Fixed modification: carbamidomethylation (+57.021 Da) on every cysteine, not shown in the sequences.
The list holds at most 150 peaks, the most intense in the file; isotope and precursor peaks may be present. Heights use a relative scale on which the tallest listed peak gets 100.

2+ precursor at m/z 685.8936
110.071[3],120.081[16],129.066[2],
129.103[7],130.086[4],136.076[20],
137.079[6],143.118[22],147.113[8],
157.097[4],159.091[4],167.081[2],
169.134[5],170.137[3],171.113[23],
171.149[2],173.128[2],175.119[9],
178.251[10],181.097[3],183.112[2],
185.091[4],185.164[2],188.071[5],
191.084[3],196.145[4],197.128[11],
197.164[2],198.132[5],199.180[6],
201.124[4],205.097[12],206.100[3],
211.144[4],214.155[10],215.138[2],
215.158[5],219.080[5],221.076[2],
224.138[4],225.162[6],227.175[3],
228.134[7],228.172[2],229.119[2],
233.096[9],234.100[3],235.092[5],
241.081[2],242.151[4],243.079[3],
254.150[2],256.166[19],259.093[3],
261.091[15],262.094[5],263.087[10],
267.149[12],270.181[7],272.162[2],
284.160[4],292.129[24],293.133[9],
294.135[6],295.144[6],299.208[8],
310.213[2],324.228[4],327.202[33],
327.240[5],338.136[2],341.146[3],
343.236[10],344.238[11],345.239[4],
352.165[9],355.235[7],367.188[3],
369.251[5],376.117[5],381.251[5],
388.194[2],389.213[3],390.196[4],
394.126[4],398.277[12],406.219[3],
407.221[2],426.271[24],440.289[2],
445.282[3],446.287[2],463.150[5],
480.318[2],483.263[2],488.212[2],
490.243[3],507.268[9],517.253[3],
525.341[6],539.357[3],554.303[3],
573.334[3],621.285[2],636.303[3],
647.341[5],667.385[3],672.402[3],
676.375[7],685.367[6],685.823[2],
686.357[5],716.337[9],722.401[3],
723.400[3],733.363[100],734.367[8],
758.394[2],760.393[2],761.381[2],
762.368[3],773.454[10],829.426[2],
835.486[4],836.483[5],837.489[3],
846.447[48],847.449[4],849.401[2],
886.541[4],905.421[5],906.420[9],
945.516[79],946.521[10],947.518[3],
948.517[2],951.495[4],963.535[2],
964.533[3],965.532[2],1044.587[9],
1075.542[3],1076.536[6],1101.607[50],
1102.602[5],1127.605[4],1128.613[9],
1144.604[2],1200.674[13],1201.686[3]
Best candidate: AVVGVVIPENFAR
Est. probability: 0.99
Modified residues: none
Formula: C63H103N17O17
Theoretical neutral mass: 1369.7718 Da
Precursor mass error: +0.6 ppm
Cleavages seen: 8 of 12
Precursor neutral mass: 1369.773 Da
Ion assignments: 120.08: Imm-F, 129.10: int(VG-CO), 143.12: a2, 157.10: int(VG), 171.11: b2, 175.12: y1, 211.14: int(IP), 256.17: int(VVG), 270.18: b3, 299.21: a4, 310.21: int(VIP), 327.20: b4, 341.15: int(PEN), 355.24: int(VVGV), 367.19: y6^2, 369.25: int(GVVI), 398.28: a5, 426.27: b5, 488.21: int(PENF), 490.24: y4-NH3, 507.27: y4, 525.34: b6, 716.34: y6-NH3, 733.36: y6, 734.37: y6 13C, 829.43: y7-NH3, 846.45: y7, 847.45: y7 13C, 945.52: y8, 946.52: y8 13C, 947.52: y8 13C2, 948.52: y8 13C3, 1044.59: y9, 1101.61: y10, 1102.60: y10 13C, 1200.67: y11, 1201.69: y11 13C

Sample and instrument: The sample analysed here came from Moorella thermoacetica ATCC 39073. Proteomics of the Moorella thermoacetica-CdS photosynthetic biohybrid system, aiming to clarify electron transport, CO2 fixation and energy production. Conditions of this sample: strain: ATCC 39073. The proteins underwent trypsin digestion. Which instrument and fragmentation? Orbitrap Fusion Lumos and HCD.